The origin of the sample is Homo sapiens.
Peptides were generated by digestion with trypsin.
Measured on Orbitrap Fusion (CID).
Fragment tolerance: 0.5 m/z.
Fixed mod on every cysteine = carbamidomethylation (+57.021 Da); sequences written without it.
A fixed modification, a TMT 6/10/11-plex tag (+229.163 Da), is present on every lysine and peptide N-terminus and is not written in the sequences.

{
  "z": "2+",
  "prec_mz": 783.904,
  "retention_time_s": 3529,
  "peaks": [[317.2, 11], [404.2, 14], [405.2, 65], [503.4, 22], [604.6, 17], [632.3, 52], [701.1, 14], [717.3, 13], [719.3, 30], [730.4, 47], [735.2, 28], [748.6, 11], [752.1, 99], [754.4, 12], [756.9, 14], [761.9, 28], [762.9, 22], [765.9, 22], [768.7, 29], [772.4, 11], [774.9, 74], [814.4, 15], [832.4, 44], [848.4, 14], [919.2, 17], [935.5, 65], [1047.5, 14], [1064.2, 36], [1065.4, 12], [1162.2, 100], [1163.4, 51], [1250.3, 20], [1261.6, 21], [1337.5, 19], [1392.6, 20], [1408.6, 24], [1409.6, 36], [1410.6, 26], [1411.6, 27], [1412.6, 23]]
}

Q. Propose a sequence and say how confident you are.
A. SSVESLSQDVMR (99%)

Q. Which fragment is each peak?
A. 405.2 [y3]; 735.2 [y6]; 848.4 [y7]; 935.5 [y8]; 1064.2 [y9]; 1250.3 [y11]; 317.2 [b1]; 404.2 [b2]; 503.4 [b3]; 632.3 [b4]; 719.3 [b5]; 832.4 [b6]; 919.2 [b7]; 1047.5 [b8]; 1162.2 [b9]; 1261.6 [b10]; 1392.6 [b11]; 717.3 [y6-H2O]; 814.4 [b6-H2O]; 774.9 [p-H2O++]

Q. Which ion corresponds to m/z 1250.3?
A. The peak at m/z 1250.3 belongs to y11, i.e. the last 11 residues (SVESLSQDVMR), charge 1+.